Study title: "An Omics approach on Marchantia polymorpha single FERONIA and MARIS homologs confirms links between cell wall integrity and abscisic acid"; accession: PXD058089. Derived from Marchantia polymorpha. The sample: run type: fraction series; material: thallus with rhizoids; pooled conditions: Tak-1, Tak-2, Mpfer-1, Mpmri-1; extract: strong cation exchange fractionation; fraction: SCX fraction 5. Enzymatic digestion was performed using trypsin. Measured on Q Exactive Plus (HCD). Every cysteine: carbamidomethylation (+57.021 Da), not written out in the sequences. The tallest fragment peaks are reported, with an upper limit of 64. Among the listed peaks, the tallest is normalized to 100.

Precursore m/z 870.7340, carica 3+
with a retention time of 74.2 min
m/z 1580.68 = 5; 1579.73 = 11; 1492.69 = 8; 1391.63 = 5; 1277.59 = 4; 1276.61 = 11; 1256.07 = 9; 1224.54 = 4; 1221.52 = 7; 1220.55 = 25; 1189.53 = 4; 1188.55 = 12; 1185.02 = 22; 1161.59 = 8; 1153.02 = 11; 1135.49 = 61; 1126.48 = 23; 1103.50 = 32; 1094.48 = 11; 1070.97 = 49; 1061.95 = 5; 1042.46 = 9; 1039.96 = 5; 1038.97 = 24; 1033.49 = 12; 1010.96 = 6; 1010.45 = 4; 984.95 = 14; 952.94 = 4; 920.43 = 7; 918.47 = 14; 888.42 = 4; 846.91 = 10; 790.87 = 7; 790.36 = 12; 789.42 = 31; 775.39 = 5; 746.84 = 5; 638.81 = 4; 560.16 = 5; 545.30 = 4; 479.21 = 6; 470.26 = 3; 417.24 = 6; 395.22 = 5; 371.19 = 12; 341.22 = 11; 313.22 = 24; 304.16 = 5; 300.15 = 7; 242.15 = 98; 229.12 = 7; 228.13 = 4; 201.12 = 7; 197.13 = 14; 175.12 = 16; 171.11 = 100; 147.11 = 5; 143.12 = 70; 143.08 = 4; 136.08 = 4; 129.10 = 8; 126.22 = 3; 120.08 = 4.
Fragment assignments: 175.12 y_1; 304.16 y_2; 417.24 y_3; 545.30 y_4; 789.42 y_6; 395.22 y_6++; 918.47 y_7; 1033.49 y_8; 1161.59 y_9; 1276.61 y_10; 638.81 y_10++; 1492.69 y_12; 746.84 y_12++; 1579.73 y_13; 790.36 y_13++; 846.91 y_14++; 920.43 y_15++; 984.95 y_16++; 1042.46 y_17++; 1070.97 y_18++; 1135.49 y_19++; 1185.02 y_20++; 1220.55 y_21++; 1256.07 y_22++; 171.11 b_2; 242.15 b_3; 341.22 b_4; 470.26 b_5; 888.42 y_15-CH4SO++; 952.94 y_16-CH4SO++; 1038.97 y_18-CH4SO++; 1061.95 y_18-H2O++; 1103.50 y_19-CH4SO++; 1126.48 y_19-H2O++; 1153.02 y_20-CH4SO++; 143.12 a_2; 313.22 a_4; 143.08 int AA; 201.12 int LS; 229.12 int VE; 300.15 int AVE; 371.19 int QLE; 120.08 imm. F
Call: VAAVEGDEM[+15.9949]LSTDDKDEPFQLER
Estimated confidence: confident
Formula: C109H172N28O44S
Monoisotopic mass: 2609.1803 Da
Matched intensity: 86%
Backbone bonds with an ion: 20 of 22
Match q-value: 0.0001
Protein match: Peptidase S26 domain-containing protein (AXG93_2255s1140, A0A176W907)
Location: 104-126
Neutral mass: 2609.180 Da